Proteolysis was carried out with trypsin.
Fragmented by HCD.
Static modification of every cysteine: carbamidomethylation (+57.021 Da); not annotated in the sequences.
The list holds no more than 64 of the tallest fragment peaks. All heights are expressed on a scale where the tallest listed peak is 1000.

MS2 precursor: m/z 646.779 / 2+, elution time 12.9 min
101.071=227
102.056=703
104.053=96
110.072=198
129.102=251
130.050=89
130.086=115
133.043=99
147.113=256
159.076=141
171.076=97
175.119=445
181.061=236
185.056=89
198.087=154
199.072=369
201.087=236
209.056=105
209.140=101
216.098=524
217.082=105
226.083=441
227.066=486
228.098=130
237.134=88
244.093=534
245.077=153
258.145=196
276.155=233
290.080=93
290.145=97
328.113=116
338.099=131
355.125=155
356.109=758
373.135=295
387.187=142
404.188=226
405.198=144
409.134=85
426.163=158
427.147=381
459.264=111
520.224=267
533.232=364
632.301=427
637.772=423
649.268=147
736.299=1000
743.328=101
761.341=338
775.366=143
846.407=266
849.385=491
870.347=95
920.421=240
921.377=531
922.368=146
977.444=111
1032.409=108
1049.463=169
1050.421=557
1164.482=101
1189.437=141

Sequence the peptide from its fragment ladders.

Given a precursor m/z of 646.779 and a charge of 2+, the neutral mass equals 1291.543 Da.

Stepping through the y ions from the C-terminus, beginning from water plus a proton (19.018):
y1 147.113: +128.095 = K
y2 276.155: +129.042 = E
y3 405.198: +129.043 = E
y4 520.224: +115.026 = D
y5 649.268: +129.044 = E
y6 736.299: +87.031 = S
y7 849.385: +113.086 = L/I
y8 920.421: +71.036 = A
y9 1049.463: +129.042 = E
y10 1164.482: +115.019 = D
Step from the last y ion to MH+: 128.07 = Q

For the b series, read from the N-terminus and start from a proton (1.007):
b2 244.093: +243.086 = a gap that may be D + Q, or E + N, or G + W (this step gives no order)
b3 373.135: +129.042 = E

The peptide QDEALSEDEEK is the match, with a theoretical mass of 1291.542 Da. Note that the steps do not separate L from I.

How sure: confident, 99%
What each peak is: y1 at 147.113 | y2 at 276.155 | y3 at 405.198 | y4 at 520.224 | y5 at 649.268 | y6 at 736.299 | y7 at 849.385 | y8 at 920.421 | y9 at 1049.463 | y10 at 1164.482 | b2 at 244.093 | b3 at 373.135 | y1-H2O at 129.102 | y1-NH3 at 130.086 | y2-H2O at 258.145 | y3-H2O at 387.187 | b2-H2O at 226.083 | b2-NH3 at 227.066 | b3-H2O at 355.125 | b3-NH3 at 356.109 | b4-H2O at 426.163 | b4-NH3 at 427.147 | b8-H2O at 870.347 | a1 at 101.071 | a2 at 216.098 | precursor-H2O^2 at 637.772 | internal SE-H2O at 199.072 | internal EA at 201.087 | internal SE at 217.082 | internal DE at 245.077 | E immonium at 102.056
Likely co-fragmented peptide: NEECEVENDR (2+, m/z 647.25): y1 at 175.119 | y2 at 290.145 | y3 at 404.188 | y4 at 533.232 | y5 at 632.301 | y6 at 761.341 | y7 at 921.377 | y8 at 1050.421